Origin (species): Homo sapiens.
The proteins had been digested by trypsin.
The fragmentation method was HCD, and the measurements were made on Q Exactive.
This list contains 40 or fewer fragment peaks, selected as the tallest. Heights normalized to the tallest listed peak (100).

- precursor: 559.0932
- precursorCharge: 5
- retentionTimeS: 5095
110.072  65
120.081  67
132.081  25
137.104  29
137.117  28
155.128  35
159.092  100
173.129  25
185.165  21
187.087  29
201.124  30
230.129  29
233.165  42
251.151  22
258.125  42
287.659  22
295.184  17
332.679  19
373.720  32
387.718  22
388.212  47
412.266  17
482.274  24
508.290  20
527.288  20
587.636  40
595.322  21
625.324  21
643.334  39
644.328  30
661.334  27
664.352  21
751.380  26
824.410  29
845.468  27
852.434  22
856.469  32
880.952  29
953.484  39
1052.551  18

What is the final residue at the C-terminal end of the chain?
Residue: lysine (K).

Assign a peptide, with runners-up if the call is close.
LHHVSSLAWLDEHTLVTTSHDASVK(+8) (99%)

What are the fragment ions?
y(1) at 155.128; y(4) at 412.266; y(5) at 527.288; y(6) at 664.352; y(6)++ at 332.679; y(7) at 751.380; y(8) at 852.434; y(9) at 953.484; y(10) at 1052.551; y(15)++ at 824.410; y(16)++ at 880.952; y(16)+++ at 587.636; b(2) at 251.151; b(3) at 388.212; b(5)++ at 287.659; b(7)++ at 387.718; b(8) at 845.468; y(1)-H2O at 137.117; b(6)-H2O at 643.334; internal-SL-CO at 173.129; internal-SL at 201.124; internal-AW-CO at 230.129; internal-AW at 258.125; immonium H at 110.072; immonium W at 159.092

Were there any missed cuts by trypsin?
Zero.

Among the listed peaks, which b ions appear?
b2, b3, b5, b7 and b8.

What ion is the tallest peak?
The m/z 159.092 peak is immonium W, meaning the immonium ion of tryptophan.